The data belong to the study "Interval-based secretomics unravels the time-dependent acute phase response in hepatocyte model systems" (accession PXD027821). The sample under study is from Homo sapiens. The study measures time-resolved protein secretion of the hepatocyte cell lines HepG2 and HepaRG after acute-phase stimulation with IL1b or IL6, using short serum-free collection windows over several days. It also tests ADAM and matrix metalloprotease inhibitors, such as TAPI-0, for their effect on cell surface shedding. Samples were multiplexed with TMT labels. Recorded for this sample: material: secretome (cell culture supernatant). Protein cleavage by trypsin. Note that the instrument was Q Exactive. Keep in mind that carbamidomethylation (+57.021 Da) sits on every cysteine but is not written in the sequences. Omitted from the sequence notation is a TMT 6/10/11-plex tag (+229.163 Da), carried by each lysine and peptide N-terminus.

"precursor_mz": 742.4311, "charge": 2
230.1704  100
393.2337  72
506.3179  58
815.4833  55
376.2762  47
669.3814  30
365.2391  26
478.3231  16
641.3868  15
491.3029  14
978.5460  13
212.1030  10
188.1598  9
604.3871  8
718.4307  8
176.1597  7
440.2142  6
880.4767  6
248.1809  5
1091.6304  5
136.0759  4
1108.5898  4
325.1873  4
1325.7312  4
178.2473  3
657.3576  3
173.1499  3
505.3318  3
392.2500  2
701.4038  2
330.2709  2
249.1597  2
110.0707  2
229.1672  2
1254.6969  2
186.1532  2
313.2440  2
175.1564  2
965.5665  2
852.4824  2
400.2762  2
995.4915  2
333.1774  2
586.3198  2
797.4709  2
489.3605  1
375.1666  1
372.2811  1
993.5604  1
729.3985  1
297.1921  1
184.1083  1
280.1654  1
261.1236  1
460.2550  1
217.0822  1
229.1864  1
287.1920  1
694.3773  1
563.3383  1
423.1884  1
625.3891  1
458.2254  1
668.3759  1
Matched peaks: [(376.2762, "y1 +K"), (491.3029, "y2 +D"), (604.3871, "y3 +I"), (718.4307, "y4 +N"), (815.4833, "y5 +P"), (978.5460, "y6 +Y"), (1091.6304, "y7 +L"), (393.2337, "b1 +Y"), (506.3179, "b2 +L"), (669.3814, "b3 +Y"), (880.4767, "b5 +PN"), (993.5604, "b6 +I"), (1108.5898, "b7 +D"), (701.4038, "y4-NH3"), (797.4709, "y5-H2O"), (365.2391, "a1"), (478.3231, "a2"), (641.3868, "a3"), (852.4824, "a5"), (965.5665, "a6"), (184.1083, "internal PN-CO"), (212.1030, "internal PN"), (261.1236, "internal YP"), (325.1873, "internal PNI"), (375.1666, "internal YPN"), (440.2142, "internal PNID"), (136.0759, "imm. Y"), (230.1704, "cleaved tag")]
Hits:
1. YLYPNIDK | almost certain
Mass error: -0.8 ppm
Explained intensity: 87%
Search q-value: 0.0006
Order not fixed by the main ion series: none